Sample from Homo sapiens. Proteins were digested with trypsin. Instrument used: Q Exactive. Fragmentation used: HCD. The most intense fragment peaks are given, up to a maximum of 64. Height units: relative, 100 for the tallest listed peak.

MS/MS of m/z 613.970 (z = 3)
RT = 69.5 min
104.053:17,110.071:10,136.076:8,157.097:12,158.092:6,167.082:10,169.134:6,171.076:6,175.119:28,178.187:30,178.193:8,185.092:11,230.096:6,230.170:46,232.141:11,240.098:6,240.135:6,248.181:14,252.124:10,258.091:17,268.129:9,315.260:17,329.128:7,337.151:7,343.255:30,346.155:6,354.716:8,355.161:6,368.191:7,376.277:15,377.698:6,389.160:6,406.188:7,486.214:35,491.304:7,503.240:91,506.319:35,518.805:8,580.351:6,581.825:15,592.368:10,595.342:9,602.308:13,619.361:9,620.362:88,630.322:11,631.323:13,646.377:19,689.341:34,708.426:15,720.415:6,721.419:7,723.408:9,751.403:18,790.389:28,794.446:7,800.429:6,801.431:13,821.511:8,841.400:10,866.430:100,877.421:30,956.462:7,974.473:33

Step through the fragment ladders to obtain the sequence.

The precursor sits at m/z 613.970 with charge 3+, so the neutral mass is 1838.888 Da.

The y-ion series, read from the C-terminus, with a start of 19.018 (water plus a proton):
y1 175.119: +156.101 = R
y3 406.188: +231.069 = a gap, perhaps A + C(+57.02)
y4 503.240: +97.052 = P
y5 602.308: +99.068 = V
y6 689.341: +87.033 = S
y7 790.389: +101.048 = T
y8 877.421: +87.032 = S
y9 974.473: +97.052 = P
Gap from the last y ion to MH+: 865.42 = unidentified residues

b ladder, starting at 1.007 for a proton, read from the N-terminus:
b1 343.255: +342.248 = L/I with the terminal +229.16
b2 506.319: +163.064 = Y
b3 620.362: +114.043 = N
b4 751.403: +131.041 = M
b5 866.430: +115.027 = D

What the steps support is [+229.1629]-LYNMDPSTSVP[231.069 Da]R; they leave the rest open. Leu and Ile weigh the same, so both are written L.

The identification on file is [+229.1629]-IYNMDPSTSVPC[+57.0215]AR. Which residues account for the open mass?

The gap of 231.069 is C[+57.0215]A, calculated 231.068.
Total: 1838.886 Da calculated, 1838.888 Da from the precursor.

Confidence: 99%
Fragment ions: 104.053 is imm M, 136.076 is imm Y, 157.097 is int PS-CO, 158.092 is y1-NH3+, 167.082 is int PS-H2O, 175.119 is y1+, 185.092 is int PS, 230.096 is int PC[+57.0215]-CO, 230.170 is intact tag, 252.124 is y4++, 258.091 is int PC[+57.0215], 315.260 is a1+, 329.128 is int PC[+57.0215]A, 343.255 is b1+, 389.160 is y3-NH3+, 406.188 is y3+, 486.214 is y4-NH3+, 503.240 is y4+, 506.319 is b2+, 592.368 is a3+, 602.308 is y5+, 620.362 is b3+, 689.341 is y6+, 723.408 is a4+, 751.403 is b4+, 790.389 is y7+, 866.430 is b5+, 877.421 is y8+, 956.462 is y9-H2O+, 974.473 is y9+